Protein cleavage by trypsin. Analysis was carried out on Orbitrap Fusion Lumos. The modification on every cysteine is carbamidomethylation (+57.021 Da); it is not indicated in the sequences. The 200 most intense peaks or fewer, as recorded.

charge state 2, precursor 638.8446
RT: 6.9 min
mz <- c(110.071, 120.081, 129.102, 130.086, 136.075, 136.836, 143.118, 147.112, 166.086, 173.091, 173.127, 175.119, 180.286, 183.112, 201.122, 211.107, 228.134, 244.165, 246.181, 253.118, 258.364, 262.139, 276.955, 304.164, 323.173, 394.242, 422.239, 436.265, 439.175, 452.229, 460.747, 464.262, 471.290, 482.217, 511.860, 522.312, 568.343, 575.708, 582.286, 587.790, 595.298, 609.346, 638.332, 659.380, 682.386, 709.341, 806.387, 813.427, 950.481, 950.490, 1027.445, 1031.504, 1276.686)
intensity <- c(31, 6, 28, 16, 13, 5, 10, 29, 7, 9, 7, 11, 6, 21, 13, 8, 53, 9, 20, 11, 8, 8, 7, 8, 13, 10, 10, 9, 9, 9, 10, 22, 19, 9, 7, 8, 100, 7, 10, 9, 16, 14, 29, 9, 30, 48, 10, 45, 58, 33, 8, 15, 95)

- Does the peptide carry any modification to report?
  None.

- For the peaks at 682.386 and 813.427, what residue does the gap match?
  For a gap of 131.041, the match is methionine (M), with residue mass 131.040.

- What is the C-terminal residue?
  K, lysine.

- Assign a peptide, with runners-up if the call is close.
  LNVHMNPPQVK
Reliability: 0.99

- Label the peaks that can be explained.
  110.071 -> imm(H); 129.102 -> y1-H2O; 130.086 -> y1-NH3; 147.112 -> y1; 211.107 -> b2-NH3; 228.134 -> b2; 246.181 -> y2; 323.173 -> internal-PPQ; 422.239 -> internal-PPQV; 436.265 -> a4; 452.229 -> b8^2; 464.262 -> b4; 471.290 -> y4; 482.217 -> internal-NVHM; 568.343 -> y5; 595.298 -> b5; 682.386 -> y6; 709.341 -> b6; 806.387 -> b7; 813.427 -> y7; 950.490 -> y8; 1031.504 -> b9; 1276.686 -> precursor

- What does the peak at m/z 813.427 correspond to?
  The ion y7 gives the peak at m/z 813.427; it corresponds to the last 7 residues (MNPPQVK), charge 1+.

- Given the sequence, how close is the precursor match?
  The m/z calculates to 638.8452, so the error is -0.9 ppm.